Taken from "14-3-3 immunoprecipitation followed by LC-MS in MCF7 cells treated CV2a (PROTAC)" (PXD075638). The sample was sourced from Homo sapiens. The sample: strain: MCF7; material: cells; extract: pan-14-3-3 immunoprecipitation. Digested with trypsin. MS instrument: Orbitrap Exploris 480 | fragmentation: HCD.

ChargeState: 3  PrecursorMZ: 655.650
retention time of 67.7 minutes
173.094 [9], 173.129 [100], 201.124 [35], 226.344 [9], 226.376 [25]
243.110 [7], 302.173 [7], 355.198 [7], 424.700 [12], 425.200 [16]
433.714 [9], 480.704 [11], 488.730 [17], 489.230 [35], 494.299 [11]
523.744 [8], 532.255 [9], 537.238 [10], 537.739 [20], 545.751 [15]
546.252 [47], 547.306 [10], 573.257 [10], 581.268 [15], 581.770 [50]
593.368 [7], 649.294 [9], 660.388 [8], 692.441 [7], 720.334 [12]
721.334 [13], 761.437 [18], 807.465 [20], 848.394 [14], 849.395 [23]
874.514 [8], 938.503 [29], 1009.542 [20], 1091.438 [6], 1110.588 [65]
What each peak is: y4 = 547.306; y5 +L = 660.388; y6 +T = 761.437; y7 +L = 874.514; b8++ = 480.704; b9 +M = 1091.438
Best candidate: C(+57.02)GDDLRQDMLTLQMIR 0.90
Elemental formula: C79H137N25O27S3 | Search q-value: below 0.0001 | Protein match: Phosphatidylinositol 4-phosphate 3-kinase C2 domain-containing subunit beta (PIK3C2B, O00750) | Position in protein: 1084-1099 | Taxon: Homo sapiens | Stretches of unproven order: C1-D8, Q13-R16
Looks chimeric with: TVTAMDVVYALK [z=2] - b2 = 201.124; b3 = 302.173; y4 = 494.299; y5 = 593.368; y6 = 692.441; y7 = 807.465; y8 = 938.503; y9 = 1009.542; y10 = 1110.588